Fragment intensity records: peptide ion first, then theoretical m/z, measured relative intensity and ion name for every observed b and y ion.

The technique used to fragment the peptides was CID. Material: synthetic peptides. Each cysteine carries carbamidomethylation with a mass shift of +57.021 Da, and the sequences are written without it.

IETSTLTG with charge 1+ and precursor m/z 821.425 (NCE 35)
m=243.134 i=1 <b2>
m=344.182 i=5 <b3>
m=391.219 i=2 <y4>
m=431.214 i=2 <b4>
m=478.251 i=7 <y5>
m=532.261 i=25 <b5>
m=579.298 i=19 <y6>
m=645.345 i=100 <b6>
m=708.341 i=1 <y7>
m=746.393 i=38 <b7>

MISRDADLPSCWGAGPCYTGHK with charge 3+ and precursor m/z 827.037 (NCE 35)
m=284.172 i=2 <y2>
m=302.150 i=1 <b5²⁺>
m=341.193 i=4 <y3>
m=383.171 i=1 <y6²⁺>
m=395.182 i=2 <b7²⁺>
m=431.697 i=7 <y7²⁺>
m=442.241 i=6 <y4>
m=451.724 i=2 <b8²⁺>
m=460.208 i=9 <y8²⁺>
m=488.265 i=4 <b4>
m=495.727 i=4 <y9²⁺>
m=500.250 i=2 <b9²⁺>
m=524.237 i=11 <y10²⁺>
m=543.766 i=3 <b10²⁺>
m=603.292 i=4 <b5>
m=605.304 i=8 <y5>
m=617.277 i=13 <y11²⁺>
m=623.781 i=4 <b11²⁺>
m=674.329 i=5 <b6>
m=697.292 i=14 <y12²⁺>
m=716.821 i=10 <b12²⁺>
m=740.808 i=5 <y13²⁺>
m=745.332 i=20 <b13²⁺>
m=765.335 i=10 <y6>
m=780.850 i=14 <b14²⁺>
m=789.356 i=100 <b7>
m=809.361 i=66 <b15²⁺>
m=845.877 i=54 <y15²⁺>
m=857.887 i=2 <b16²⁺>
m=862.388 i=24 <y7>
m=902.440 i=70 <b8>
m=903.390 i=26 <y16²⁺>
m=919.409 i=55 <y8>
m=937.903 i=4 <b17²⁺>
m=938.909 i=4 <y17²⁺>
m=990.446 i=19 <y9>
m=996.422 i=3 <y18²⁺>
m=1019.434 i=4 <b18²⁺>
m=1047.468 i=42 <y10>
m=1069.958 i=4 <b19²⁺>
m=1074.473 i=3 <y19²⁺>
m=1086.525 i=15 <b10>
m=1098.469 i=3 <b20²⁺>
m=1117.989 i=12 <y20²⁺>
m=1166.998 i=18 <b21²⁺>
m=1174.531 i=2 <y21²⁺>
m=1233.547 i=12 <y11>
m=1246.555 i=15 <b11>
m=1393.578 i=3 <y12>
m=1432.635 i=6 <b12>
m=1480.610 i=4 <y13>
m=1489.656 i=4 <b13>
m=1560.693 i=5 <b14>
m=1617.715 i=3 <b15>

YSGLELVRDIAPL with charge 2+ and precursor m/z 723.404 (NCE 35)
m=229.155 i=28 <y2>
m=300.192 i=9 <y3>
m=528.303 i=2 <y5>
m=550.251 i=2 <b5>
m=573.811 i=2 <b10²⁺>
m=609.330 i=8 <b11²⁺>
m=657.856 i=8 <b12²⁺>
m=663.335 i=3 <b6>
m=684.404 i=8 <y6>
m=762.403 i=4 <b7>
m=783.472 i=5 <y7>
m=896.556 i=3 <y8>
m=918.504 i=2 <b8>
m=1025.599 i=3 <y9>
m=1146.615 i=27 <b10>
m=1217.652 i=100 <b11>

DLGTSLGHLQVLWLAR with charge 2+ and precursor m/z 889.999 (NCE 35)
m=286.140 i=3 <b3>
m=359.240 i=13 <y3>
m=387.187 i=3 <b4>
m=447.738 i=5 <b9²⁺>
m=474.219 i=5 <b5>
m=499.811 i=3 <y8²⁺>
m=511.767 i=5 <b10²⁺>
m=545.319 i=29 <y4>
m=561.301 i=5 <b11²⁺>
m=568.340 i=5 <y9²⁺>
m=587.304 i=5 <b6>
m=596.851 i=11 <y10²⁺>
m=617.843 i=19 <b12²⁺>
m=644.325 i=27 <b7>
m=653.393 i=10 <y11²⁺>
m=658.404 i=32 <y5>
m=696.909 i=23 <y12²⁺>
m=710.883 i=6 <b13²⁺>
m=747.433 i=18 <y13²⁺>
m=757.472 i=29 <y6>
m=767.425 i=18 <b14²⁺>
m=775.944 i=60 <y14²⁺>
m=781.384 i=24 <b8>
m=802.943 i=10 <b15²⁺>
m=832.486 i=60 <y15²⁺>
m=885.531 i=3 <y7>
m=998.615 i=60 <y8>
m=1022.527 i=18 <b10>
m=1121.595 i=26 <b11>
m=1135.673 i=50 <y9>
m=1192.695 i=100 <y10>
m=1234.679 i=24 <b12>
m=1305.779 i=23 <y11>
m=1392.811 i=16 <y12>
m=1420.758 i=13 <b13>
m=1493.859 i=3 <y13>
m=1533.842 i=6 <b14>
m=1550.880 i=3 <y14>
m=1604.880 i=18 <b15>

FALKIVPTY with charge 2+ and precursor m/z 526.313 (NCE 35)
m=182.081 i=13 <y1>
m=219.113 i=10 <b2>
m=283.129 i=6 <y2>
m=287.192 i=1 <b5²⁺>
m=332.197 i=3 <b3>
m=380.182 i=94 <y3>
m=385.252 i=3 <b7²⁺>
m=435.776 i=12 <b8²⁺>
m=460.292 i=3 <b4>
m=479.250 i=10 <y4>
m=573.376 i=12 <b5>
m=592.334 i=1 <y5>
m=672.444 i=100 <b6>
m=720.429 i=6 <y6>
m=769.497 i=4 <b7>
m=833.513 i=20 <y7>
m=870.545 i=36 <b8>

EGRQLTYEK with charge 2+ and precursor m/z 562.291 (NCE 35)
m=276.155 i=10 <y2>
m=343.172 i=3 <b3>
m=439.219 i=17 <y3>
m=471.231 i=7 <b4>
m=489.238 i=7 <b8²⁺>
m=497.769 i=100 <y8²⁺>
m=540.266 i=31 <y4>
m=584.315 i=14 <b5>
m=653.350 i=3 <y5>
m=685.363 i=21 <b6>
m=781.409 i=7 <y6>
m=848.426 i=41 <b7>
m=977.469 i=72 <b8>

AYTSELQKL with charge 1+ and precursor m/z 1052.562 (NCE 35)
m=336.155 i=7 <b3>
m=388.255 i=15 <y3>
m=423.187 i=6 <b4>
m=501.340 i=40 <y4>
m=552.230 i=38 <b5>
m=630.382 i=23 <y5>
m=665.314 i=100 <b6>
m=717.414 i=25 <y6>
m=793.373 i=100 <b7>
m=818.462 i=39 <y7>
m=921.468 i=56 <b8>
m=981.525 i=4 <y8>

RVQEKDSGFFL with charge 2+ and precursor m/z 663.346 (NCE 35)
m=256.177 i=10 <b2>
m=279.170 i=38 <y2>
m=321.190 i=1 <b5²⁺>
m=378.704 i=15 <b6²⁺>
m=384.235 i=45 <b3>
m=407.211 i=11 <y7²⁺>
m=422.220 i=4 <b7²⁺>
m=426.239 i=4 <y3>
m=450.730 i=3 <b8²⁺>
m=471.732 i=2 <y8²⁺>
m=483.260 i=1 <y4>
m=513.278 i=73 <b4>
m=524.265 i=34 <b9²⁺>
m=535.761 i=9 <y9²⁺>
m=570.292 i=9 <y5>
m=585.295 i=4 <y10²⁺>
m=597.799 i=67 <b10²⁺>
m=641.373 i=68 <b5>
m=685.319 i=2 <y6>
m=756.400 i=100 <b6>
m=813.414 i=14 <y7>
m=843.432 i=16 <b7>
m=900.453 i=21 <b8>
m=942.457 i=5 <y8>
m=1047.522 i=64 <b9>
m=1169.584 i=2 <y10>
m=1194.590 i=2 <b10>

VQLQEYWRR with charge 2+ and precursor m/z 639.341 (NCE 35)
m=228.134 i=71 <b2>
m=331.220 i=7 <y2>
m=340.685 i=12 <y4²⁺>
m=341.218 i=28 <b3>
m=405.206 i=7 <y5²⁺>
m=469.277 i=24 <b4>
m=517.299 i=22 <y3>
m=525.778 i=78 <y7²⁺>
m=552.285 i=7 <b8²⁺>
m=589.807 i=24 <y8²⁺>
m=598.320 i=19 <b5>
m=680.363 i=78 <y4>
m=761.383 i=5 <b6>
m=809.405 i=16 <y5>
m=937.464 i=14 <y6>
m=947.462 i=5 <b7>
m=1050.548 i=19 <y7>
m=1103.563 i=100 <b8>

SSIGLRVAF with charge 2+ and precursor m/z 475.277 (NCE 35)
m=166.086 i=39 <y1>
m=175.071 i=7 <b2>
m=237.123 i=13 <y2>
m=288.155 i=6 <b3>
m=336.192 i=11 <y3>
m=345.177 i=8 <b4>
m=357.219 i=1 <b7²⁺>
m=388.245 i=89 <y7²⁺>
m=392.737 i=33 <b8²⁺>
m=431.761 i=5 <y8²⁺>
m=458.261 i=11 <b5>
m=492.293 i=27 <y4>
m=605.377 i=21 <y5>
m=614.362 i=18 <b6>
m=662.398 i=100 <y6>
m=713.430 i=23 <b7>
m=775.482 i=26 <y7>
m=784.468 i=71 <b8>

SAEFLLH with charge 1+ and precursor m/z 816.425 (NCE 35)
m=269.161 i=31 <y2>
m=288.119 i=6 <b3>
m=382.245 i=21 <y3>
m=435.187 i=24 <b4>
m=529.313 i=36 <y4>
m=548.271 i=100 <b5>
m=658.356 i=18 <y5>
m=661.356 i=76 <b6>
m=729.393 i=4 <y6>

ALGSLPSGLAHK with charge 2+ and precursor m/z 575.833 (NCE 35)
m=185.128 i=3 <b2>
m=242.150 i=2 <b3>
m=284.172 i=3 <y2>
m=329.182 i=8 <b4>
m=355.209 i=7 <y3>
m=411.745 i=5 <y8²⁺>
m=442.266 i=11 <b5>
m=455.261 i=4 <y9²⁺>
m=468.293 i=2 <y4>
m=483.772 i=32 <y10²⁺>
m=502.780 i=3 <b11²⁺>
m=525.314 i=4 <y5>
m=539.319 i=7 <b6>
m=540.314 i=11 <y11²⁺>
m=612.346 i=3 <y6>
m=626.351 i=1 <b7>
m=683.372 i=1 <b8>
m=709.399 i=100 <y7>
m=796.456 i=1 <b9>
m=822.483 i=10 <y8>
m=909.515 i=3 <y9>
m=966.537 i=17 <y10>
m=1004.552 i=3 <b11>

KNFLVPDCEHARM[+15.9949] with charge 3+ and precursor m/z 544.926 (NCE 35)
m=166.053 i=4 <y1>
m=197.099 i=2 <y3²⁺>
m=243.145 i=3 <b2>
m=265.629 i=3 <y4²⁺>
m=322.154 i=3 <y2>
m=330.150 i=2 <y5²⁺>
m=390.214 i=2 <b3>
m=393.191 i=6 <y3>
m=407.727 i=2 <b7²⁺>
m=410.165 i=32 <y6²⁺>
m=467.679 i=5 <y7²⁺>
m=487.742 i=8 <b8²⁺>
m=503.298 i=7 <b4>
m=516.205 i=100 <y8²⁺>
m=530.250 i=11 <y4>
m=552.263 i=2 <b9²⁺>
m=565.740 i=9 <y9²⁺>
m=602.366 i=22 <b5>
m=620.793 i=6 <b10²⁺>
m=622.282 i=11 <y10²⁺>
m=656.311 i=4 <b11²⁺>
m=659.293 i=7 <y5>
m=695.816 i=19 <y11²⁺>
m=699.419 i=3 <b6>
m=734.362 i=17 <b12²⁺>
m=752.837 i=62 <y12²⁺>
m=814.446 i=11 <b7>
m=819.324 i=4 <y6>
m=934.351 i=4 <y7>
m=1031.403 i=30 <y8>
m=1130.472 i=1 <y9>